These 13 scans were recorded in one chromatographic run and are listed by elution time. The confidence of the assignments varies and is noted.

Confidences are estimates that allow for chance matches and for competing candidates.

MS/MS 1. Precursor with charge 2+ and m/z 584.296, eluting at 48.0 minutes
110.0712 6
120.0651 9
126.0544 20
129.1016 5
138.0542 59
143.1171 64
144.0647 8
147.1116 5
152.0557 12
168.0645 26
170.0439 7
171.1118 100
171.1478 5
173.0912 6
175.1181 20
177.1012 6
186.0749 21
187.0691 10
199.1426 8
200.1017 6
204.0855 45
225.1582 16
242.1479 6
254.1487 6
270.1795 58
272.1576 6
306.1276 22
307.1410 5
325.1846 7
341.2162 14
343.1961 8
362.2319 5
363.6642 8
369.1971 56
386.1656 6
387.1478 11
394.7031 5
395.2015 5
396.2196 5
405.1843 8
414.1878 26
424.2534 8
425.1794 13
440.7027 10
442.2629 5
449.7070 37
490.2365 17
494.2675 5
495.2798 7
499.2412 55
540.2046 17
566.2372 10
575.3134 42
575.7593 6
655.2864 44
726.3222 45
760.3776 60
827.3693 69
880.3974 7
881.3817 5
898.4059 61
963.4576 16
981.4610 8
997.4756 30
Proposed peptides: {"AVVATAGNDH(+57.02)R": "medium"}
Peak labels: {"110.0712": "imm. H", "143.1171": "a(2)", "171.1118": "b(2)", "171.1478": "int(VV-CO)", "173.0912": "int(AT)", "175.1181": "y(1)", "199.1426": "int(VV)", "254.1487": "int(VAT-H2O)", "270.1795": "b(3)", "272.1576": "int(VAT)", "341.2162": "b(4)", "343.1961": "int(VATA)", "363.6642": "y(6)^2+", "369.1971": "y(2)", "405.1843": "y(7)-H2O^2+", "414.1878": "y(7)^2+", "424.2534": "b(5)-H2O", "440.7027": "y(8)-H2O^2+", "442.2629": "b(5)", "449.7070": "y(8)^2+", "490.2365": "y(9)-H2O^2+", "499.2412": "y(9)^2+", "655.2864": "y(5)", "726.3222": "y(6)", "827.3693": "y(7)", "880.3974": "y(8)-H2O", "881.3817": "y(8)-NH3", "898.4059": "y(8)", "997.4756": "y(9)"}

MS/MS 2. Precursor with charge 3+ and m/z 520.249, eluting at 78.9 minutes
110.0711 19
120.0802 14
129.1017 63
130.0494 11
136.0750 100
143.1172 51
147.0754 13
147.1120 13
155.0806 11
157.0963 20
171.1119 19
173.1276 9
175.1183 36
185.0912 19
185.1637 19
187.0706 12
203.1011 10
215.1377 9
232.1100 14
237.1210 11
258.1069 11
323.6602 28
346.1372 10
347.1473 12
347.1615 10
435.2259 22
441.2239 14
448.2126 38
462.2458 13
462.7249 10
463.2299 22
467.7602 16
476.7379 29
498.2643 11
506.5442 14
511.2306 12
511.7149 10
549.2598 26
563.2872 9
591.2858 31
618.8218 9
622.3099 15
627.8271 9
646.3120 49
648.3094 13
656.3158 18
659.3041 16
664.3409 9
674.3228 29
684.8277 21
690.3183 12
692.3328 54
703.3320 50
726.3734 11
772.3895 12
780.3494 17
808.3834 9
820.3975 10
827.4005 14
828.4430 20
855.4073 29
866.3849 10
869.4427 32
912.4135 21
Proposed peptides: {"RAYAETYGPTTGDR as its M+1 isotope": "high"}
Elemental formula: C66H100N20O24
Share of listed intensity explained: 41%
Peak labels: {"136.0750": "imm. Y", "155.0806": "int(GP)", "175.1183": "y(1)", "185.0912": "int(TT-H2O)", "203.1011": "int(TT)", "323.6602": "y(6)^2+", "347.1615": "y(3)", "448.2126": "y(4)", "462.2458": "b(4)", "549.2598": "y(5)", "563.2872": "a(5)", "591.2858": "b(5)", "646.3120": "y(6)", "664.3409": "a(6)", "674.3228": "b(6)-H2O", "692.3328": "b(6)", "703.3320": "y(7)", "912.4135": "b(8)"}

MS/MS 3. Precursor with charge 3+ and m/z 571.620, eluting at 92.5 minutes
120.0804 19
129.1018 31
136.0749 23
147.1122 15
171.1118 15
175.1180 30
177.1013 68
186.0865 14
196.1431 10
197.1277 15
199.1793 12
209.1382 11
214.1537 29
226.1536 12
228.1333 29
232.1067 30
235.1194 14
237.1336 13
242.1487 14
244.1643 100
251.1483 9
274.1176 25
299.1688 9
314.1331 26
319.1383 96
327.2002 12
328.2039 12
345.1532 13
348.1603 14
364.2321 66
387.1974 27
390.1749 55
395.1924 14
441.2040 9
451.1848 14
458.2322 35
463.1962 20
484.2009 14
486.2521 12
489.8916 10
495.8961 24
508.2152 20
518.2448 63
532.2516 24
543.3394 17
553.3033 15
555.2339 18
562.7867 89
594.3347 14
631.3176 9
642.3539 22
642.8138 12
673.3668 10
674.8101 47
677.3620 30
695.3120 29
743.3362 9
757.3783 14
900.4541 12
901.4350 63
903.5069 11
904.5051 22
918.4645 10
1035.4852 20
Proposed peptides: {"ILHPTDPGSVYHM(+15.99)TK as its M+1 isotope": "high"}
Elemental formula: C76H118N20O23S
Share of listed intensity explained: 32%
Peak labels: {"129.1018": "y(1)-H2O", "136.0749": "imm. Y", "147.1122": "y(1)", "199.1793": "a(2)", "314.1331": "int(PTD)", "348.1603": "y(5)^2+", "364.2321": "b(3)", "395.1924": "y(3)", "441.2040": "y(7)^2+", "495.8961": "y(13)^3+", "518.2448": "y(9)^2+", "532.2516": "y(4)", "555.2339": "int(PTDPGS)", "631.3176": "y(5)-CH4SO", "642.8138": "y(12)-CH4SO^2+", "674.8101": "y(12)^2+", "677.3620": "b(6)", "695.3120": "y(5)", "743.3362": "y(13)^2+", "900.4541": "b(9)-H2O", "918.4645": "b(9)", "1035.4852": "y(9)"}

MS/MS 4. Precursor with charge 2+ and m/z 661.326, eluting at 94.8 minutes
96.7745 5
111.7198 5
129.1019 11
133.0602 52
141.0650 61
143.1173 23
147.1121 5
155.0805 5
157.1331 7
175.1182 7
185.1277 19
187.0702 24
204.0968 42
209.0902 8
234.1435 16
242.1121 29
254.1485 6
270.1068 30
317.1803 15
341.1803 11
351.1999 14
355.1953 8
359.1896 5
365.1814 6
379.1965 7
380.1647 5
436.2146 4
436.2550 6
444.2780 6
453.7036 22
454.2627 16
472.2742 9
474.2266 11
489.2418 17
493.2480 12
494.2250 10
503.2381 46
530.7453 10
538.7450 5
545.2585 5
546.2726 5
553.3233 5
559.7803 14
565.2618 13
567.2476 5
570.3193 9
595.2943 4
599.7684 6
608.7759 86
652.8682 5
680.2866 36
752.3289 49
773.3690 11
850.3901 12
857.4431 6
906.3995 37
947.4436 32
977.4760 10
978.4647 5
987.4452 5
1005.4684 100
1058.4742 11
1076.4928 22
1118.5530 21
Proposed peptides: {"ANHGISGDPGVIAN": "high"}
Elemental formula: C55H88N18O20
Share of listed intensity explained: 47%
Peak labels: {"133.0602": "y(1)", "155.0805": "int(PG)", "157.1331": "int(IA-CO)", "185.1277": "int(IA)", "187.0702": "y(2)-NH3", "204.0968": "y(2)", "254.1485": "int(PGV)", "270.1068": "int(GDP)", "317.1803": "y(3)", "380.1647": "b(4)", "453.7036": "b(10)^2+", "493.2480": "b(5)", "503.2381": "b(11)^2+", "559.7803": "b(12)^2+", "570.3193": "y(6)", "595.2943": "b(13)^2+", "752.3289": "b(8)", "906.3995": "b(10)", "977.4760": "a(11)", "1005.4684": "b(11)", "1118.5530": "b(12)"}

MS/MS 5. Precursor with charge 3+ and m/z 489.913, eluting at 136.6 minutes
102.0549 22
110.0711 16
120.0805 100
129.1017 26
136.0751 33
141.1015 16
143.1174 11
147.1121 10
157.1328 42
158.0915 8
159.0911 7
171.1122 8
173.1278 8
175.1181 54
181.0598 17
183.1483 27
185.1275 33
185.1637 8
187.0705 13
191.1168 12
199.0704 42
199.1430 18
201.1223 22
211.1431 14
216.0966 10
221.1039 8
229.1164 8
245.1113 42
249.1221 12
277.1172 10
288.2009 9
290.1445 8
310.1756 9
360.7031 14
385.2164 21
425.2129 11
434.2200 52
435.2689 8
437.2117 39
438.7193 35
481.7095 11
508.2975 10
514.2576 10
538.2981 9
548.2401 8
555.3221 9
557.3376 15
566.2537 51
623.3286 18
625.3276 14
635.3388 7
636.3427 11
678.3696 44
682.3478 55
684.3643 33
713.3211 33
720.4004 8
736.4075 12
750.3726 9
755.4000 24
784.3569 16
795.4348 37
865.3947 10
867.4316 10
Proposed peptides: {"(+57.02)-KAQLGEAFEFDR": "very low", "K(+57.02)AQLGEAFEFDR": "very low"}
The peaks do not settle the modification site.
Peak labels for the first candidate: {"102.0549": "imm. E", "120.0805": "b(2)-H2O^2+", "158.0915": "y(1)-NH3", "175.1181": "y(1)", "290.1445": "y(2)", "385.2164": "b(3)", "437.2117": "y(3)", "538.2981": "b(5)-NH3", "548.2401": "y(4)-H2O", "555.3221": "b(5)", "566.2537": "y(4)", "684.3643": "b(6)", "713.3211": "y(5)", "755.4000": "b(7)", "784.3569": "y(6)"}

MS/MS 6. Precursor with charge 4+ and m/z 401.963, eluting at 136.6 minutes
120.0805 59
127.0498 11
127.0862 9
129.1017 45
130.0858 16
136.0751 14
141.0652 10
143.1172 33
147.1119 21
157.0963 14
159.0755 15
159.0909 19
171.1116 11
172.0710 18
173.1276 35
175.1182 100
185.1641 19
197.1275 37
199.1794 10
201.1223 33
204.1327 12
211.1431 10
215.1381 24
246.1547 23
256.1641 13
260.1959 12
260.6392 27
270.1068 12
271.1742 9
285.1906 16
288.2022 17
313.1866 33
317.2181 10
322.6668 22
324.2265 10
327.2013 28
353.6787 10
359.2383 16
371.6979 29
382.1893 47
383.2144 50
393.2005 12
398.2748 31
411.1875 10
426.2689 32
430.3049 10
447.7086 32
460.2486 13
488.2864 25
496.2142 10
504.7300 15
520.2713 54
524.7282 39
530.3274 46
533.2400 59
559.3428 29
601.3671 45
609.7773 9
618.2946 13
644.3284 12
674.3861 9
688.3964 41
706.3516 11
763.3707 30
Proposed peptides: {"VGVIGIGNMGWHHAR as its M+1 isotope": "high"}
Elemental formula: C71H110N24O17S
Share of listed intensity explained: 50%
Peak labels: {"129.1017": "a(2)", "143.1172": "int(IG-CO)", "157.0963": "b(2)", "159.0909": "imm. W", "171.1116": "int(IG)", "172.0710": "int(GN)", "175.1182": "y(1)", "246.1547": "y(2)", "256.1641": "b(3)", "260.6392": "y(4)^2+", "327.2013": "int(GVIG)", "353.6787": "y(5)^2+", "382.1893": "y(6)^2+", "383.2144": "y(3)", "398.2748": "a(5)", "426.2689": "b(5)", "447.7086": "y(7)^2+", "496.2142": "y(8)-NH3^2+", "504.7300": "y(8)^2+", "520.2713": "y(4)", "524.7282": "y(9)-NH3^2+", "533.2400": "y(9)^2+", "609.7773": "y(11)-NH3^2+", "618.2946": "y(11)^2+", "706.3516": "y(5)", "763.3707": "y(6)"}

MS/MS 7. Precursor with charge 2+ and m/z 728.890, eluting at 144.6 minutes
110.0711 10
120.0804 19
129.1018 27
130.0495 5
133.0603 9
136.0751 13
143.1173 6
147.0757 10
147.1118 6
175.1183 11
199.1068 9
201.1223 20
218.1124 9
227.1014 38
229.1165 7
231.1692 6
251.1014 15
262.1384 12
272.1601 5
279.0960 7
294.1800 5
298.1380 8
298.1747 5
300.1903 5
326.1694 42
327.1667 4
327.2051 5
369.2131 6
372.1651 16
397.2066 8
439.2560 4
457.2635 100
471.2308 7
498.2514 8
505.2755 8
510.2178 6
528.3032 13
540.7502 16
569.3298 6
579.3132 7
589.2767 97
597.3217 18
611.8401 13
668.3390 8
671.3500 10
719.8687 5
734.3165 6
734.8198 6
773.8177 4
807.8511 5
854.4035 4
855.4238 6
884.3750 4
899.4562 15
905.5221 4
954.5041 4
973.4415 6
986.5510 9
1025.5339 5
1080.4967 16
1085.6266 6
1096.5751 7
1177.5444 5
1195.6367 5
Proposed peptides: {"YAHVGDVIVAAVKD": "fairly high"}
Elemental formula: C66H105N17O20
Share of listed intensity explained: 14%
Peak labels: {"110.0711": "imm. H", "136.0751": "imm. Y", "262.1384": "y(2)", "372.1651": "b(3)", "471.2308": "b(4)", "611.8401": "y(12)^2+", "855.4238": "b(8)", "954.5041": "b(9)", "986.5510": "y(10)", "1025.5339": "b(10)", "1085.6266": "y(11)", "1096.5751": "b(11)", "1195.6367": "b(12)"}

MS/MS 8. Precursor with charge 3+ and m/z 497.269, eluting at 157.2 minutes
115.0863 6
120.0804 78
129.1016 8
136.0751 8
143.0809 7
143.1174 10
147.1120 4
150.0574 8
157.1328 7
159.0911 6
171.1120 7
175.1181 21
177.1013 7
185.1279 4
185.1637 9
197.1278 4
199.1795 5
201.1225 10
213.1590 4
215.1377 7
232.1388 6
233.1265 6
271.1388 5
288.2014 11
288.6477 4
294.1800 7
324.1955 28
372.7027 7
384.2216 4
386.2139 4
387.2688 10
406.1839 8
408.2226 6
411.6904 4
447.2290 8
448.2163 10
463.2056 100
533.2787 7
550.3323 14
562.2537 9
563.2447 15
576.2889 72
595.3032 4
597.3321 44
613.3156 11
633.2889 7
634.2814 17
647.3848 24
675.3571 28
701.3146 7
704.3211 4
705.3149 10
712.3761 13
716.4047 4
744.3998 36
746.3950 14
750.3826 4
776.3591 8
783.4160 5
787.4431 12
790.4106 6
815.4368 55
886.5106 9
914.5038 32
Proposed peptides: {"R(+14.02)LPSEFAVLGC(+57.02)AR": "low", "RLPSE(+14.02)FAVLGC(+57.02)AR": "low"}
The peaks do not settle the modification site.
Peak labels for the first candidate: {"120.0804": "imm. F", "143.1174": "int(AV-CO)", "171.1120": "int(AV)", "175.1181": "y(1)", "185.1637": "int(VL-CO)", "213.1590": "int(VL)", "288.6477": "y(5)^2+", "372.7027": "b(6)^2+", "406.1839": "y(3)", "408.2226": "b(7)^2+", "463.2056": "y(4)", "576.2889": "y(5)", "597.3321": "b(5)", "675.3571": "y(6)", "716.4047": "a(6)", "744.3998": "b(6)", "746.3950": "y(7)", "787.4431": "a(7)", "815.4368": "b(7)", "886.5106": "a(8)", "914.5038": "b(8)"}

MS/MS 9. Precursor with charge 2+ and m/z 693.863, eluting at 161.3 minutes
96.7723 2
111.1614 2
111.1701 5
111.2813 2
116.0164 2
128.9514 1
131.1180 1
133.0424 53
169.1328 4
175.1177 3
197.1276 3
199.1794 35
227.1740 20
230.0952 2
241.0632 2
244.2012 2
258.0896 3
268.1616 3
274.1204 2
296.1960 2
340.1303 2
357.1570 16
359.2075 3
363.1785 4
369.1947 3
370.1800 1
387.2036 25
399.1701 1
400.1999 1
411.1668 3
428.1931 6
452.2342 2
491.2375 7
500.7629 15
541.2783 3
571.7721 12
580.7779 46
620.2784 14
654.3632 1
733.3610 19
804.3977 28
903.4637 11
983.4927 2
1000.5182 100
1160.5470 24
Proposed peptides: {"LIC(+57.02)PVAIEQGMR": "high"}
Elemental formula: C59H103N17O17S2
Share of listed intensity explained: 94%
Peak labels: {"133.0424": "imm. C(cam)", "169.1328": "int(PV-CO)", "175.1177": "y(1)", "197.1276": "int(PV)", "199.1794": "a(2)", "227.1740": "b(2)", "230.0952": "int(C(+57.02)P-CO)", "258.0896": "int(C(+57.02)P)", "268.1616": "int(PVA)", "274.1204": "int(IC(+57.02))", "357.1570": "int(C(+57.02)PV)", "359.2075": "a(3)", "363.1785": "y(3)", "369.1947": "b(3)-H2O", "387.2036": "b(3)", "428.1931": "int(C(+57.02)PVA)", "452.2342": "y(8)^2+", "491.2375": "y(4)", "500.7629": "y(9)^2+", "571.7721": "y(10)-H2O^2+", "580.7779": "y(10)^2+", "620.2784": "y(5)", "654.3632": "b(6)", "733.3610": "y(6)", "804.3977": "y(7)", "903.4637": "y(8)", "983.4927": "y(9)-NH3", "1000.5182": "y(9)", "1160.5470": "y(10)"}

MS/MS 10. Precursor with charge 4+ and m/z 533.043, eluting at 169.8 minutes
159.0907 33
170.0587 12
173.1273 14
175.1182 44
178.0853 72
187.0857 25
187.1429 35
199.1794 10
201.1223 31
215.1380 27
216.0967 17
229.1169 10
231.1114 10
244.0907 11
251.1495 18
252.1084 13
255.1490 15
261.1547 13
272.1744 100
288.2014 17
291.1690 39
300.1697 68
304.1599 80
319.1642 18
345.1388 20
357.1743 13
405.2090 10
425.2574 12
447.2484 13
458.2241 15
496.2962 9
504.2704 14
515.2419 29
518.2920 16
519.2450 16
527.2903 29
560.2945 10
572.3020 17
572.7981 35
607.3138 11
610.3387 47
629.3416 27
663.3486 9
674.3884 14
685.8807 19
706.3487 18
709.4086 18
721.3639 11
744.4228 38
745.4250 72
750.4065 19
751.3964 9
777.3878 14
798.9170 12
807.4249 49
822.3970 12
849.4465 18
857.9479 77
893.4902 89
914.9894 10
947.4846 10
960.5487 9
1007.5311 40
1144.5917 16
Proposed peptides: {"IWITNEIIHNPSVNAHLR as its M+2 isotope": "high"}
Elemental formula: C96H151N29O26
Share of listed intensity explained: 57%
Peak labels: {"159.0907": "imm. W", "175.1182": "y(1)", "187.1429": "int(IT-CO)", "215.1380": "int(IT)", "216.0967": "int(TN)", "244.0907": "int(NE)", "251.1495": "int(IH)", "252.1084": "int(HN)", "272.1744": "a(2)", "288.2014": "y(2)", "300.1697": "b(2)", "345.1388": "int(TNE)", "357.1743": "int(NEI)", "425.2574": "y(3)", "447.2484": "y(8)^2+", "458.2241": "int(ITNE)", "496.2962": "y(4)", "504.2704": "y(9)^2+", "572.3020": "y(15)^3+", "572.7981": "y(10)^2+", "610.3387": "y(5)", "629.3416": "y(11)^2+", "685.8807": "y(12)^2+", "709.4086": "y(6)", "750.4065": "y(13)^2+", "798.9170": "y(14)-NH3^2+", "807.4249": "y(14)^2+", "857.9479": "y(15)^2+", "893.4902": "y(8)", "1007.5311": "y(9)", "1144.5917": "y(10)"}

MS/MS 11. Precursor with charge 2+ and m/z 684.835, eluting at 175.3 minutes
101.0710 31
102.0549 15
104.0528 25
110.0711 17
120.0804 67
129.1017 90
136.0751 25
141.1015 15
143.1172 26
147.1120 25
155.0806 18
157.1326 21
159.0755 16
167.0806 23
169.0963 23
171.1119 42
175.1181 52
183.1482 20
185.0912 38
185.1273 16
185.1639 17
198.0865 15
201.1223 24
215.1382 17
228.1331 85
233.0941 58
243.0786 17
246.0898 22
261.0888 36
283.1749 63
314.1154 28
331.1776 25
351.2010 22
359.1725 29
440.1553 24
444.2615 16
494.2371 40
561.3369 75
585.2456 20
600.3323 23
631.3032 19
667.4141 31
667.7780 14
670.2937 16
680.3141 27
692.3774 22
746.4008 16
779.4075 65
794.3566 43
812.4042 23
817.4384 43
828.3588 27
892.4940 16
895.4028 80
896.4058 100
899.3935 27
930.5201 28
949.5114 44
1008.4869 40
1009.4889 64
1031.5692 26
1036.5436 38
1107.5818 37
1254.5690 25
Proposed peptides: {"EMASGLSMPIGFK as its M+1 isotope": "high"}
Elemental formula: C60H98N14O18S2
Share of listed intensity explained: 32%
Peak labels: {"102.0549": "a(1)", "104.0528": "imm. M", "120.0804": "imm. F", "129.1017": "y(1)-H2O", "147.1120": "y(1)", "233.0941": "a(2)", "243.0786": "b(2)-H2O", "261.0888": "b(2)", "314.1154": "b(3)-H2O", "351.2010": "y(3)", "561.3369": "y(5)", "692.3774": "y(6)", "779.4075": "y(7)", "892.4940": "y(8)", "949.5114": "y(9)", "1036.5436": "y(10)", "1107.5818": "y(11)"}

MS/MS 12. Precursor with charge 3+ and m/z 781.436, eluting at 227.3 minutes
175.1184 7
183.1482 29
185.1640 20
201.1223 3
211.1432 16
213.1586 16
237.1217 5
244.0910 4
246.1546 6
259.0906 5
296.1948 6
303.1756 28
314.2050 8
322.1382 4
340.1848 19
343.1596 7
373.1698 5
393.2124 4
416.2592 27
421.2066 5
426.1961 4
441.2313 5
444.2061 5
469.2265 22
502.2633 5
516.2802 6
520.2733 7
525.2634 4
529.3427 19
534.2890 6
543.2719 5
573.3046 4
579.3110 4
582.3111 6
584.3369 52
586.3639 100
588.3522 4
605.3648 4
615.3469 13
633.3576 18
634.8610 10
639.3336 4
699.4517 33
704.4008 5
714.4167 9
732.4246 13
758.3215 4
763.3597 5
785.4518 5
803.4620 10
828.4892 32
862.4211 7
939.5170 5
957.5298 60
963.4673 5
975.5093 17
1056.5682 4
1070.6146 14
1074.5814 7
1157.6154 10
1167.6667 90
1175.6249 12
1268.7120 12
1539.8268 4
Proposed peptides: unknown

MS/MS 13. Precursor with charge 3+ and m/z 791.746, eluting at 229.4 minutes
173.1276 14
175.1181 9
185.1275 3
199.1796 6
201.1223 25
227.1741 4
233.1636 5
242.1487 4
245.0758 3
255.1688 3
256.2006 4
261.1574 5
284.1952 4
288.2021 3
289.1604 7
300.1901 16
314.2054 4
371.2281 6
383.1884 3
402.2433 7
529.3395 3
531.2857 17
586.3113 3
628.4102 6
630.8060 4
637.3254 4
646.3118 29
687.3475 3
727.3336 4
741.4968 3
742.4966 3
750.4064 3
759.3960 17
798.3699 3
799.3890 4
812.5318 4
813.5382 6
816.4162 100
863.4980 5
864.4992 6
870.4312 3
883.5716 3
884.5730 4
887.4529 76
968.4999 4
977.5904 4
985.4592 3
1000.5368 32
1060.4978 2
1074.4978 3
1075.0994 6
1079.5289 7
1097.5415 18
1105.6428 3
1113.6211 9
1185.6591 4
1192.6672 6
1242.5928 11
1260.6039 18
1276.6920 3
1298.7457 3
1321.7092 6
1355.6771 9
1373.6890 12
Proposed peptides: {"SLVAGGTGPLDEYLIAGLDEINR": "high"}
Elemental formula: C104H169N27O36
Share of listed intensity explained: 79%
Peak labels: {"173.1276": "a(2)", "175.1181": "y(1)", "185.1275": "int(IA)", "199.1796": "int(LI-CO)", "201.1223": "b(2)", "227.1741": "int(LI)", "242.1487": "int(IAG)", "245.0758": "int(DE)", "284.1952": "int(LVA)", "289.1604": "y(2)", "300.1901": "b(3)", "371.2281": "b(4)", "383.1884": "int(GPLD)", "402.2433": "y(3)", "531.2857": "y(4)", "586.3113": "b(7)", "646.3118": "y(5)", "759.3960": "y(6)", "799.3890": "y(7)-NH3", "816.4162": "y(7)", "870.4312": "y(8)-NH3", "887.4529": "y(8)", "968.4999": "b(11)", "1000.5368": "y(9)", "1079.5289": "b(12)-H2O", "1097.5415": "b(12)", "1113.6211": "y(10)", "1242.5928": "b(13)-H2O", "1260.6039": "b(13)", "1276.6920": "y(11)", "1355.6771": "b(14)-H2O", "1373.6890": "b(14)"}

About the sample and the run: Protein digestion was performed with trypsin. Tandem mass spectra were obtained on Q Exactive by means of HCD fragmentation.